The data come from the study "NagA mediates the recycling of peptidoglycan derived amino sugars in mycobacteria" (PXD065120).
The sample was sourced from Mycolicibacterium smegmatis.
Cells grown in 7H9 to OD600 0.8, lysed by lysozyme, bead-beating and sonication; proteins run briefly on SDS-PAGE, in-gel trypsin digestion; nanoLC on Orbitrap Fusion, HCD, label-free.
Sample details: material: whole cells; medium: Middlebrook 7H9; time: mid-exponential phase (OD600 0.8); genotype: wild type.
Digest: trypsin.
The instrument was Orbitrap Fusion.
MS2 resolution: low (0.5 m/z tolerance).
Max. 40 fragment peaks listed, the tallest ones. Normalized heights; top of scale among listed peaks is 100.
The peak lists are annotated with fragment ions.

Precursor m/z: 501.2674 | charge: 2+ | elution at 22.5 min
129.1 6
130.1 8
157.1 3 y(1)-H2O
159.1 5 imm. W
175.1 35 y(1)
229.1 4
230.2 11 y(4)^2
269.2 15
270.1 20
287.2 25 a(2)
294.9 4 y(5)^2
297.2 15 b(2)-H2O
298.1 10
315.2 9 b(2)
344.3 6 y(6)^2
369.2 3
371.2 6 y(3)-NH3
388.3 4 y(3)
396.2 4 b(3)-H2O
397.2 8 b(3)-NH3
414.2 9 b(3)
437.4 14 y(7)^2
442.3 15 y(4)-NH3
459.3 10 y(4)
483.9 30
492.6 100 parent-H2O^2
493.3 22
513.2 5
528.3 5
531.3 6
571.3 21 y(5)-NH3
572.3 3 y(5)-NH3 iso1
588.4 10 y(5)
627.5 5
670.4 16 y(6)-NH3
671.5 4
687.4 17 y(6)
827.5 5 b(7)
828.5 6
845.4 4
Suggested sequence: QWVEAGRR, probability 99%
Elemental formula: C43H68N16O12; Monoisotopic mass: 1000.5203 Da; Share of listed intensity explained: 70%; Bond coverage: 6 of 7; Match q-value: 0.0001; Observed mass: 1000.520 Da